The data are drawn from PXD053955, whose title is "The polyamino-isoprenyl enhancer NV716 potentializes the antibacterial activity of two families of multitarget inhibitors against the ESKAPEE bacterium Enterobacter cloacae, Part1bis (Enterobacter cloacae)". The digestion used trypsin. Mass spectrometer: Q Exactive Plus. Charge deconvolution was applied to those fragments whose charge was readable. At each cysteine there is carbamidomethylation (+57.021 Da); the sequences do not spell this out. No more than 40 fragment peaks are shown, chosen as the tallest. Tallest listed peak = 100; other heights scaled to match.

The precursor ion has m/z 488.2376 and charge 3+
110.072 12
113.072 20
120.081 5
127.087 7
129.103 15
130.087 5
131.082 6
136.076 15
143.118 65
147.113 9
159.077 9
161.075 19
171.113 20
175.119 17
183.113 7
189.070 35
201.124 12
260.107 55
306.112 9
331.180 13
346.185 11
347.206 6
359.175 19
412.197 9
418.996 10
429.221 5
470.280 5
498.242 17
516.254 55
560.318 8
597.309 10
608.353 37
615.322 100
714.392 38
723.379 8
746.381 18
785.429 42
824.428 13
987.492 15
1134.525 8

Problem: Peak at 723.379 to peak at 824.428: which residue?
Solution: A difference of 101.049 is observed; it matches threonine (T), residue mass 101.048.

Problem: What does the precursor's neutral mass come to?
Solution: Multiplying (m/z − 1.00728) by 3 gives a neutral mass of 1461.691 Da.

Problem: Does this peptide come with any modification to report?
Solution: Yes. What should be reported: oxidation on M5.

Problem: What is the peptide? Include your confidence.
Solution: AVSAM[Oxidation]YTDPNHLK (confidence 0.99)

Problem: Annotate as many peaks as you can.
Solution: 110.072 [imm H]; 129.103 [y1-H2O]; 130.087 [y1-NH3]; 136.076 [imm Y]; 143.118 [a2]; 147.113 [y1]; 171.113 [b2]; 306.112 [internal SAM[Oxidation]]; 608.353 [y5]; 723.379 [y6]; 824.428 [y7]; 987.492 [y8]; 1134.525 [y9]

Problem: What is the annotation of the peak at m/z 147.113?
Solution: m/z 147.113: y1, the last residue (K), charge 1+.